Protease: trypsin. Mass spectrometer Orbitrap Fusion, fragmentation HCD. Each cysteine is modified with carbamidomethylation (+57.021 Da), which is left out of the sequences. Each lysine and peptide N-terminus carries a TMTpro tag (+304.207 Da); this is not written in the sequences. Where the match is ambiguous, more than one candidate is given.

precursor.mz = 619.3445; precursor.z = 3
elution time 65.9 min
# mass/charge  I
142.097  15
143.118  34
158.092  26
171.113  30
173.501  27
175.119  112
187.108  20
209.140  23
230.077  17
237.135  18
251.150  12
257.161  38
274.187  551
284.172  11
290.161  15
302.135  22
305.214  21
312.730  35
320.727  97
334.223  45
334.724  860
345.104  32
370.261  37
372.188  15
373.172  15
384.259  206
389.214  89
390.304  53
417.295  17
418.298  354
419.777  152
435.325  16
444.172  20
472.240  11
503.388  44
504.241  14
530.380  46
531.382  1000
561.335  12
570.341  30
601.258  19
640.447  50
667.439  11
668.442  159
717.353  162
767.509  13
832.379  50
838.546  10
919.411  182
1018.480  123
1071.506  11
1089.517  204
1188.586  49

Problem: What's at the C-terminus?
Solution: That is arginine (R).

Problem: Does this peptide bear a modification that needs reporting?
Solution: Modifications to report: none.

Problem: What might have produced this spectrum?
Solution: LLHVAVSDVNDDVR
Probability correct: 0.99

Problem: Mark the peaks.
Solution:
143.118 internal-VA-CO
158.092 y1-NH3
171.113 internal-VA
175.119 y1
187.108 internal-VS
209.140 internal-HV-CO
230.077 internal-ND
237.135 internal-HV
251.150 internal-LH
257.161 y2-NH3
274.187 y2
302.135 internal-VSD
305.214 whole tag
334.724 b3++
345.104 internal-NDD
372.188 y3-NH3
373.172 internal-AVSD
384.259 b4++
389.214 y3
390.304 a1
418.298 b1
419.777 b5++
444.172 internal-DVND
503.388 a2
504.241 y4
531.382 b2
561.335 b8-H2O++
570.341 b8++
601.258 y5-NH3
640.447 a3
668.442 b3
717.353 y6
767.509 b4
832.379 y7
838.546 b5
919.411 y8
1018.480 y9
1071.506 y10-H2O
1089.517 y10
1188.586 y11

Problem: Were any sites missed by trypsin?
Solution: No.

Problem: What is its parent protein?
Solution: 26S proteasome non-ATPase regulatory subunit 1 (Psmd1, O88761), residues 602 to 615.

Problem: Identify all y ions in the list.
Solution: y1, y2, y3, y4, y6, y7, y8, y9, y10 and y11.

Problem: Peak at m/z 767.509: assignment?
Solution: mz=767.509; ion=b4; description=the first 4 residues (LLHV), charge 1+